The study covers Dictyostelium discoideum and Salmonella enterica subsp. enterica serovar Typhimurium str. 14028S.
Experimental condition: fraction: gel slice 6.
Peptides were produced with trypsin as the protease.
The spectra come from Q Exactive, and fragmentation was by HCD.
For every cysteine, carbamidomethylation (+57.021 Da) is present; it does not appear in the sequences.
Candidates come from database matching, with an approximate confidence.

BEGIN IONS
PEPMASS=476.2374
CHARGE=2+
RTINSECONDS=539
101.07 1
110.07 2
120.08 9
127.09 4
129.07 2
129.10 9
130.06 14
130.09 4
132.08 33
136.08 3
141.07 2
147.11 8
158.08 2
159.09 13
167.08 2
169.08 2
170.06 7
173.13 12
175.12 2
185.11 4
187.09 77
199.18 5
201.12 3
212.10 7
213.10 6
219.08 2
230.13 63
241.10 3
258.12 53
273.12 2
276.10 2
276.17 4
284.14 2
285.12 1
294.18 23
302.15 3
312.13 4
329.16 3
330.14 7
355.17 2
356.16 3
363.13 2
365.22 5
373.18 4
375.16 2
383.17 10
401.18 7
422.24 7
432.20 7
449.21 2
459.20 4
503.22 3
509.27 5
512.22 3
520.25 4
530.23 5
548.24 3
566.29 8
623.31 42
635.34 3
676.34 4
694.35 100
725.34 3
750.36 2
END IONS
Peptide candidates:
#1 AWAGGSGAFK | 99%
Modifications: none
Chemical formula: C44H62N12O12
Error: -0.8 ppm
Bond coverage: 8 of 9
Species: Dictyostelium discoideum
Order not fixed by the main ion series: A1-W2
What each peak is:
147.11,y1
294.18,y2
365.22,y3
422.24,y4
509.27,y5
566.29,y6
623.31,y7
694.35,y8
258.12,b2
329.16,b3
530.23,b6
129.10,y1-H2O
130.09,y1-NH3
276.17,y2-H2O
676.34,y8-H2O
432.20,y9-NH3(2+)
512.22,b6-H2O
230.13,a2
101.07,int. AG-CO
129.07,int. AG
273.12,int. AGGS
120.08,imm. F
159.09,imm. W